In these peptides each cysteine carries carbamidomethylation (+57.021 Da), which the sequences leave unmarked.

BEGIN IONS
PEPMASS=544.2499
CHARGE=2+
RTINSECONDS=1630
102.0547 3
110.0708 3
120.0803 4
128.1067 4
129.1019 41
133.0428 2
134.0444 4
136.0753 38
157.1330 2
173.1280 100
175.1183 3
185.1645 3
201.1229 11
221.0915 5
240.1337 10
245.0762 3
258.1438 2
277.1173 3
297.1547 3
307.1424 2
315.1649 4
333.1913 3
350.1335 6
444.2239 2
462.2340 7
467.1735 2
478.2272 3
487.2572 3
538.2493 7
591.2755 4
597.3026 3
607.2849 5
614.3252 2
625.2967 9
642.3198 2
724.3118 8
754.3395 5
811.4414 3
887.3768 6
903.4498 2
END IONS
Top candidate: SIYGEKFED
Estimated confidence: tentative, 60%
Could also be: something else (tentative, 40%)
Precursor neutral mass: 1086.485 Da
Peak identities: 102.0547 -> imm. E, 120.0803 -> imm. F, 134.0444 -> y1, 136.0753 -> imm. Y, 173.1280 -> a2, 201.1229 -> b2, 221.0915 -> YG internal, 240.1337 -> EK-H2O internal, 245.0762 -> y2-H2O, 258.1438 -> EK internal, 277.1173 -> FE internal, 297.1547 -> GEK-H2O internal, 315.1649 -> GEK internal, 350.1335 -> YGE internal, 462.2340 -> GEKF internal, 478.2272 -> YGEK internal, 538.2493 -> y4, 724.3118 -> y6, 887.3768 -> y7

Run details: The sample was obtained from Homo sapiens. Protein cleavage by trypsin. Data were collected with HCD fragmentation on LTQ Orbitrap Velos.